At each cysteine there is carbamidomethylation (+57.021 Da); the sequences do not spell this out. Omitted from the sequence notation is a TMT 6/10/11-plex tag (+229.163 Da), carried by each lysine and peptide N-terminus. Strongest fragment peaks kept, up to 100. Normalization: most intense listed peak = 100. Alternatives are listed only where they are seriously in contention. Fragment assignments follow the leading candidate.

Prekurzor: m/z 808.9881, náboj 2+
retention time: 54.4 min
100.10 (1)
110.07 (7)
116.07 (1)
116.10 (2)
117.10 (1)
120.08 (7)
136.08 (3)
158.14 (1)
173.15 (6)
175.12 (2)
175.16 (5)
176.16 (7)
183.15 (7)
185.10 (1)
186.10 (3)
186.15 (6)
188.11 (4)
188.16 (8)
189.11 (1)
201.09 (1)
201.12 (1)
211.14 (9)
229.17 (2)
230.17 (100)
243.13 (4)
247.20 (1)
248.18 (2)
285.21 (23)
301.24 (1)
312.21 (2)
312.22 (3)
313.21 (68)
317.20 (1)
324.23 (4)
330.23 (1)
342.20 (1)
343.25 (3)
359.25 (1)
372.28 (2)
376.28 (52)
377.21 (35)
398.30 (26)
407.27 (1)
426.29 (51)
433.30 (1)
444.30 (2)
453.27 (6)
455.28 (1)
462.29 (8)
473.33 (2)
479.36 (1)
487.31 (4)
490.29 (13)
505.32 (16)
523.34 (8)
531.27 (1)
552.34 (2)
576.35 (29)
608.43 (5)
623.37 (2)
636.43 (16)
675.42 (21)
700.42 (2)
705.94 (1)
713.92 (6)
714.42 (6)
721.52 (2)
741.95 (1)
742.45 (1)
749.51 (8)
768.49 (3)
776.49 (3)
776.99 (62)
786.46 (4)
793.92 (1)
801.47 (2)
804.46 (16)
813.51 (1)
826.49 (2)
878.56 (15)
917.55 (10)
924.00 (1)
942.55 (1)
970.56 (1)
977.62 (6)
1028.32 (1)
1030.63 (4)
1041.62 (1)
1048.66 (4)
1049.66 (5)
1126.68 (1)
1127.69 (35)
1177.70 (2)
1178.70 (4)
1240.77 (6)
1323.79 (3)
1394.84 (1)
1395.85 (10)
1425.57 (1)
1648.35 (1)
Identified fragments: 376.28 = y_1 | 505.32 = y_2 | 576.35 = y_3 | 675.42 = y_4 | 804.46 = y_5 | 917.55 = y_6 | 1030.63 = y_7 | 1127.69 = y_8 | 1240.77 = y_9 | 377.21 = b_1 | 490.29 = b_2 | 700.42 = b_4 | 813.51 = b_5 | 942.55 = b_6 | 1041.62 = b_7 | 359.25 = y_1-NH3 | 487.31 = y_2-H2O | 786.46 = y_5-H2O | 426.29 = b_2-CH4SO | 523.34 = b_3-CH4SO | 636.43 = b_4-CH4SO | 749.51 = b_5-CH4SO | 878.56 = b_6-CH4SO | 977.62 = b_7-CH4SO | 1048.66 = b_8-CH4SO | 1177.70 = b_9-CH4SO | 462.29 = a_2 | 776.99 = precursor-CH4SO++ | 324.23 = LPL internal | 342.20 = LEV internal | 453.27 = PLLE internal | 552.34 = PLLEV internal | 623.37 = PLLEVA internal | 230.17 = tag ion
Ranked matches:
1) M[Oxidation]LPLLEVAEK (prob. 99%)
Mods: oxidation on M1; Calculated monoisotopic mass: 1615.9625 Da; Error: -0.5 ppm; Intensity explained: 65%; Source protein: Olfactomedin-like protein 3 (Olfml3, Q8BK62); Position in protein: 62-71; Taxon: Mus musculus; Residues the ladder does not order: none

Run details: Species of origin: Mus musculus. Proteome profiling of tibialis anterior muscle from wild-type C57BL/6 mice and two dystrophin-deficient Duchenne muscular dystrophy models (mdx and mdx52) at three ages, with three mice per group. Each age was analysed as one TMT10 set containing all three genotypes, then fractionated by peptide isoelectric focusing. Digest: trypsin. Recorded with HCD fragmentation (instrument: Q Exactive).